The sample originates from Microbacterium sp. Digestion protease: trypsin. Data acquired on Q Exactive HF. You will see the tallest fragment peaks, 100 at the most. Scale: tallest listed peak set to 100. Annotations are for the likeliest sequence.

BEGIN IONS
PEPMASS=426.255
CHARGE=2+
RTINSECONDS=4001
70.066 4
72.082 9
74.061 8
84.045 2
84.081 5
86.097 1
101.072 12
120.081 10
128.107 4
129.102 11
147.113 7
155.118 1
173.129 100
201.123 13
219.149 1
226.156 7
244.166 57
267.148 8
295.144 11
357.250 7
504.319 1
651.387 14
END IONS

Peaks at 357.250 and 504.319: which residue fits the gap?
Gap of 147.069 observed, consistent with residue mass 147.068 for phenylalanine (F).

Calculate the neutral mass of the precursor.
That works out to 850.495 Da: (m/z − 1.00728) × 2.

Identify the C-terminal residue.
K, lysine.

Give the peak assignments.
70.066 Imm-P; 72.082 Imm-V; 74.061 a1+; 84.081 Imm-K-NH3; 86.097 Imm-L/I; 120.081 Imm-F; 129.102 y1-H2O+; 147.113 y1+; 173.129 a2+; 201.123 b2+; 226.156 y2-H2O+; 244.166 y2+; 267.148 internal-FF-CO; 295.144 internal-FF; 357.250 y3+; 504.319 y4+; 651.387 y5+

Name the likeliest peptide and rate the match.
TVFFLPK, confident

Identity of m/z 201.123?
m/z 201.123 is assigned as b2+, that is, the first 2 residues (TV), charge 1+.

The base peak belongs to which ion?
The peak at m/z 173.129 is a2+: the first 2 residues (TV), charge 1+, minus CO.